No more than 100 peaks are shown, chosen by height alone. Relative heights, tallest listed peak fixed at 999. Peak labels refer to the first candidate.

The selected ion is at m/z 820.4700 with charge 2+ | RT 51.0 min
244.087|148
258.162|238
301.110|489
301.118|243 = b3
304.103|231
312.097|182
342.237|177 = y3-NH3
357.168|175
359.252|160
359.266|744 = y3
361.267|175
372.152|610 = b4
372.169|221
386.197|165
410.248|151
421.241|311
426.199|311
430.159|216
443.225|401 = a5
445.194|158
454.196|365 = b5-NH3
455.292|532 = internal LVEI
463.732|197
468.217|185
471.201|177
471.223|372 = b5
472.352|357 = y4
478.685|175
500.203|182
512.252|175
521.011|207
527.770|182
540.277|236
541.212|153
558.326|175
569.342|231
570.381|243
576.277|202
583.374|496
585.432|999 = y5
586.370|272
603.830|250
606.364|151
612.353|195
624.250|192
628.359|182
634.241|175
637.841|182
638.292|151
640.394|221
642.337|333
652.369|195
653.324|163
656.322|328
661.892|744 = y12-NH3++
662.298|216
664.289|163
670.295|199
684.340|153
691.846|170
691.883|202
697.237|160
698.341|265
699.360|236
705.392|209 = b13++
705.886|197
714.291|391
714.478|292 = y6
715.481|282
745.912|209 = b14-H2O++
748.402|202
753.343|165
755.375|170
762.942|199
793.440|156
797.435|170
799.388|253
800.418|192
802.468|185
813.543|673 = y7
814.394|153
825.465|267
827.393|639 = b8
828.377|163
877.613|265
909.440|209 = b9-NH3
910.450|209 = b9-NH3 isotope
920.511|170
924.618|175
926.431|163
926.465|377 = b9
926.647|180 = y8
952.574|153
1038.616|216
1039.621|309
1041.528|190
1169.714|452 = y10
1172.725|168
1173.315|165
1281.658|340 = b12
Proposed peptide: GENAVDQLVEIIKVL
Confidence in the match: 99%
Modified residues: none
Molecular formula: C73H126N18O24
Theoretical neutral mass: 1638.9192 Da
Intensity explained: 36%
Bonds covered: 10 of 14
Specificity: one end was not made by the enzyme

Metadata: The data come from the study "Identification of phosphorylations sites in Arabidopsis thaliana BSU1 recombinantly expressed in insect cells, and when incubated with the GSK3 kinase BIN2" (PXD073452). The sample originates from Arabidopsis thaliana. Digestion was done with chymotrypsin.